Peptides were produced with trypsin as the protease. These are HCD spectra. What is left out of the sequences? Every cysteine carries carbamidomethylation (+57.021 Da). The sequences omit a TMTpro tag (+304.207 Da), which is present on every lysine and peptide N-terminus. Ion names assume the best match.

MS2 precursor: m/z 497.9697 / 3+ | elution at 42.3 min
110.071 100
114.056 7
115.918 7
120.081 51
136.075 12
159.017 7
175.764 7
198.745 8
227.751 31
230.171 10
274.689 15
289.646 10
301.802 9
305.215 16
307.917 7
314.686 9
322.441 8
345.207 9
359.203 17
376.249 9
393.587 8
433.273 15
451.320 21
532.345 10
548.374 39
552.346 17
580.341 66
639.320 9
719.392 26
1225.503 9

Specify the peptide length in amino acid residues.
A total of 8 residues.

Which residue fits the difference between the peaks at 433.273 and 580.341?
Observed 147.068, residue mass 147.068, matched to phenylalanine (F).

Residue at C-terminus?
That is lysine (K).

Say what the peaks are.
110.071 H immonium | 120.081 F immonium | 274.689 y2(2+) | 305.215 cleaved tag | 359.203 b4(2+) | 376.249 b1 | 433.273 b2 | 451.320 y1 | 548.374 y2 | 552.346 a3 | 580.341 b3

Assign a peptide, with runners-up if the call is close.
AGFHLNPK [0.99]

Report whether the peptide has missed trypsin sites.
No site was missed.

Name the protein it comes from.
Granule associated Rac and RHOG effector protein 1 (GARRE1, O15063), residues 300 to 307.